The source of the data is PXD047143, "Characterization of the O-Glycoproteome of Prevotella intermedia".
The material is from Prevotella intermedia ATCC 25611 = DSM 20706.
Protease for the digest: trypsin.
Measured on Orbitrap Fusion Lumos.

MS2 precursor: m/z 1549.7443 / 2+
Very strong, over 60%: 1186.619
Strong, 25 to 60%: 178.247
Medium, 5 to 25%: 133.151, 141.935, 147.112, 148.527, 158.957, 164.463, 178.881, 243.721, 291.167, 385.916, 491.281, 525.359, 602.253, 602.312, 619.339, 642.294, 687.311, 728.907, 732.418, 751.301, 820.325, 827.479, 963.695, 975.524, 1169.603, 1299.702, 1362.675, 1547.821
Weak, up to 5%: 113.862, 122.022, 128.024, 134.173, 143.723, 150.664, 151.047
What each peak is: {"y1 +K": 147.112, "y3 +SG": 291.167, "y5 +SL": 491.281, "y6 +Q": 619.339, "y7 +L": 732.418, "y9 +GW": 975.524, "y11 +PN": 1186.619, "y12 +L": 1299.702, "y14 +TF": 1547.821, "y6-NH3": 602.312, "b7-CH4SO": 687.311, "b8-H2O": 820.325}
Plausible peptides:
- AM[Oxidation]GM[Oxidation]TNLSVNGTDNLTFLPNGWLQSLSGK (fairly high)
Elemental formula: C133H212N36O45S2
Precursor mass error: -3.5 ppm
Matched intensity: 56%
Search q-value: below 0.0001
Observed mass: 3097.474 Da
Order not fixed by the main ion series: A1-L15, T16-F17, P19-N20, G21-W22, S25-L26, S27-G28